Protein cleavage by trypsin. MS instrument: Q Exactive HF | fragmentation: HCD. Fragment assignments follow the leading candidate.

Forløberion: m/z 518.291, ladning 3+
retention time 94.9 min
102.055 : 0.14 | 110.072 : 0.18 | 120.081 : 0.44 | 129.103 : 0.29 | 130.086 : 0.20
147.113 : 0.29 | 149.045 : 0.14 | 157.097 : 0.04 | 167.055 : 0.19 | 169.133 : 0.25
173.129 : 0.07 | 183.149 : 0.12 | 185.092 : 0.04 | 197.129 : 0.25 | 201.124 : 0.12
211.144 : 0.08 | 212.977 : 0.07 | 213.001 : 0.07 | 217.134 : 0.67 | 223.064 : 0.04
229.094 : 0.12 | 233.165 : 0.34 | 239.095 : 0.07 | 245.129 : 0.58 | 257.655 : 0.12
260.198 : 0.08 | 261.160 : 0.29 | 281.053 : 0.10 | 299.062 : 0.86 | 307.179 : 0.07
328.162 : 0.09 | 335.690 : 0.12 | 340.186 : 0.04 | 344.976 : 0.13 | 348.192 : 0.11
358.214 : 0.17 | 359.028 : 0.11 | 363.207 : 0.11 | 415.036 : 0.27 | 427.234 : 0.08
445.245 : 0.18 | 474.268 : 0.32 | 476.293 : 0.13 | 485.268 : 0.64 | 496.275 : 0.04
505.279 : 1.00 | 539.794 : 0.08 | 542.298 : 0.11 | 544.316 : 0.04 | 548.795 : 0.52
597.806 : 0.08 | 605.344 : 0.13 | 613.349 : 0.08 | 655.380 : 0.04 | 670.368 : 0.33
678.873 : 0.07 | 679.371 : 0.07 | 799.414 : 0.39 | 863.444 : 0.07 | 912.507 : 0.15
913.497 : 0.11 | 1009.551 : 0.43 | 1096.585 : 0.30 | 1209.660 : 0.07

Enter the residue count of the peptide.
Residues: 14.

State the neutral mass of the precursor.
A neutral mass of 1551.851 Da follows from (m/z − 1.00728) × 3.

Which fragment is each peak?
y1 = 147.113, y2 = 260.198, y3 = 363.207, y4 = 476.293, y5 = 613.349, y5 2+ = 307.179, y6 = 670.368, y6 2+ = 335.690, y7 = 799.414, y8 = 912.507, y9 = 1009.551, y9 2+ = 505.279, y10 = 1096.585, y10 2+ = 548.795, y11 = 1209.660, y11 2+ = 605.344, y12 2+ = 678.873, y13 3+ = 485.268, b2 = 197.129, b5 = 544.316, y1-H2O = 129.103, y1-NH3 = 130.086, y9-H2O 2+ = 496.275, y10-H2O 2+ = 539.794, a2 = 169.133, internal SP-CO = 157.097, internal LS-CO = 173.129, internal PL-CO = 183.149, internal SP = 185.092, internal LS = 201.124, internal PL = 211.144, internal PF-CO = 217.134, internal FL-CO = 233.165, internal PF = 245.129, internal FL = 261.160, internal PLE = 340.186, internal FLS = 348.192, internal PFL = 358.214, internal PFLS = 445.245, internal PFLSP = 542.298, internal PFLSPL = 655.380, immonium E = 102.055, immonium H = 110.072, immonium F = 120.081, y12 2+ M+1 = 679.371

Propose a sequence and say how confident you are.
1. VPFLSPLEGHICLK [99%]